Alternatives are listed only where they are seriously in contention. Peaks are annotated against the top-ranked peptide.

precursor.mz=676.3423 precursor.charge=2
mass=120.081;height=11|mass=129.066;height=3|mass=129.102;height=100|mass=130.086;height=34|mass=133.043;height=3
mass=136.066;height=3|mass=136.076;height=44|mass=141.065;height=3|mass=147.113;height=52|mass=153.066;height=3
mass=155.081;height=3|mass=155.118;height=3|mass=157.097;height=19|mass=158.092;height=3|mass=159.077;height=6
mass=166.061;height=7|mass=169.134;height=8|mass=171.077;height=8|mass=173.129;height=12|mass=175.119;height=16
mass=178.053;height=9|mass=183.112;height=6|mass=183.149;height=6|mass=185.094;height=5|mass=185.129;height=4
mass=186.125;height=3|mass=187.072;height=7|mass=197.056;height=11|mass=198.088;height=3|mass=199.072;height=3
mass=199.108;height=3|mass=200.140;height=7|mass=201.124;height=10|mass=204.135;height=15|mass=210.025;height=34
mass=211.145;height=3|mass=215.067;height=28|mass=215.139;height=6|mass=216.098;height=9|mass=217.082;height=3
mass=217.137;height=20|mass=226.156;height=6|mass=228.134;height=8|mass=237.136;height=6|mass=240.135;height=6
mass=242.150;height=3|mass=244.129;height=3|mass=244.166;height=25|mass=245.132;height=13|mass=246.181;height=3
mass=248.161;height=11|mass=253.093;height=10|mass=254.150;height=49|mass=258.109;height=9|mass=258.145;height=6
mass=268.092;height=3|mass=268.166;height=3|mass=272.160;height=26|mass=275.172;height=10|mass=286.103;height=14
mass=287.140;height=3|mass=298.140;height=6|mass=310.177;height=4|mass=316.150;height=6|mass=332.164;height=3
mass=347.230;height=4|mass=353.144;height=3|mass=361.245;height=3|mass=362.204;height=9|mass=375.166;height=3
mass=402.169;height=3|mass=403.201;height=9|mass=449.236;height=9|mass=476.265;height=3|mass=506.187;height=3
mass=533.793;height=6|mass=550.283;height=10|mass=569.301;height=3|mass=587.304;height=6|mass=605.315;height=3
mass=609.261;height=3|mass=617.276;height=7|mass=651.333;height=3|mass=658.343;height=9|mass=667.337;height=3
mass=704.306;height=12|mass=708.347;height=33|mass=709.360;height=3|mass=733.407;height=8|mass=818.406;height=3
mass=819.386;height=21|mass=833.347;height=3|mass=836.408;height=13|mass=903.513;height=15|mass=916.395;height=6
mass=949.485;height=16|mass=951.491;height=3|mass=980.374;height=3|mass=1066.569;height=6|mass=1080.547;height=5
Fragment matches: 147.113 is y1 +K, 246.181 is y2 +V, 347.230 is y3 +T, 476.265 is y4 +E, 605.315 is y5 +E, 733.407 is y6 +K, 903.513 is y8 +GI, 1066.569 is y9 +Y, 533.793 is y9^2, 215.067 is b2 +[Acetyl]-DG, 286.103 is b3 +A, 506.187 is b5 +YG, 129.102 is y1-18, 130.086 is y1-17, 587.304 is y5-18, 197.056 is b2-18, 268.092 is b3-18, 187.072 is a2, 258.109 is a3, 667.337 is precursor-18^2, 136.076 is imm. Y
Peptide matches:
1. [Acetyl]-DGAYGIKEETVK (70%)

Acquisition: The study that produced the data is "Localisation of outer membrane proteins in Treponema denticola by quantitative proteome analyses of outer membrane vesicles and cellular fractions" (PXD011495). Material from Treponema denticola ATCC 35405 was analysed. Conditions of this sample: strain: ATCC 35405. enzyme=trypsin. The mass spectrometer used was Q Exactive, with HCD as the fragmentation method.